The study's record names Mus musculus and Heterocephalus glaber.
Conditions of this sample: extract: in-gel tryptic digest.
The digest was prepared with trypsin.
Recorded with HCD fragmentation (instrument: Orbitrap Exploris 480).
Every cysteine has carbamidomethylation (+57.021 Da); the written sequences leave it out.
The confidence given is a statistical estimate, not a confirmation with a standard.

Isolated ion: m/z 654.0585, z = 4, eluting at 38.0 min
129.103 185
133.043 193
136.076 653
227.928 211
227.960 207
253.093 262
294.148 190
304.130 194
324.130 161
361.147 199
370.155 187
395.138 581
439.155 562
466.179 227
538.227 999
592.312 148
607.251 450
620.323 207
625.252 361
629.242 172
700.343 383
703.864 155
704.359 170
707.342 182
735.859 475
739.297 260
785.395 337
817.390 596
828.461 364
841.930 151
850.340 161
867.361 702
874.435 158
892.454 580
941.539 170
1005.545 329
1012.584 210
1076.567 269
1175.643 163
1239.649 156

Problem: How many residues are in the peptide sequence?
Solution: It contains 23 residues.

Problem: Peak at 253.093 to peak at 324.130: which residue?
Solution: Peak-to-peak difference 71.037; matches alanine (A), residue mass 71.037.

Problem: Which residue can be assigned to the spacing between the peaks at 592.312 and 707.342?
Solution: For a gap of 115.030, the match is aspartate (D), with residue mass 115.027.

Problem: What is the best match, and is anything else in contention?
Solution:
1. DHADVSNQLYACYAIGKDVQAM[+15.9949]K (prob. 99%)

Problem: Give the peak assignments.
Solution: y1-H2O at 129.10 | Imm-C(cam) at 133.04 | Imm-Y at 136.08 | b2 at 253.09 | y2 at 294.15 | b6-H2O++ at 304.13 | b3 at 324.13 | b7-H2O++ at 361.15 | b7++ at 370.16 | int YAC at 395.14 | b4 at 439.16 | int ACYA at 466.18 | b5 at 538.23 | y5 at 592.31 | b6-H2O at 607.25 | y11++ at 620.32 | b6 at 625.25 | y12++ at 700.34 | y13-CH4SO++ at 703.86 | y13-CH4SO++ isotope at 704.36 | y6 at 707.34 | y13++ at 735.86 | b7 at 739.30 | y14-CH4SO++ at 785.40 | y14++ at 817.39 | y8-CH4SO at 828.46 | b8-NH3 at 850.34 | b8 at 867.36 | y8-H2O at 874.44 | y8 at 892.45 | y9-CH4SO at 941.54 | y9 at 1005.55 | y10-CH4SO at 1012.58 | y10 at 1076.57 | y11-CH4SO at 1175.64 | y11 at 1239.65

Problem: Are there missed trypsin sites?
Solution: 1, after K17.

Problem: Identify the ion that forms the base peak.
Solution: For m/z 538.227, the assignment is b5: the first 5 residues (DHADV), charge 1+.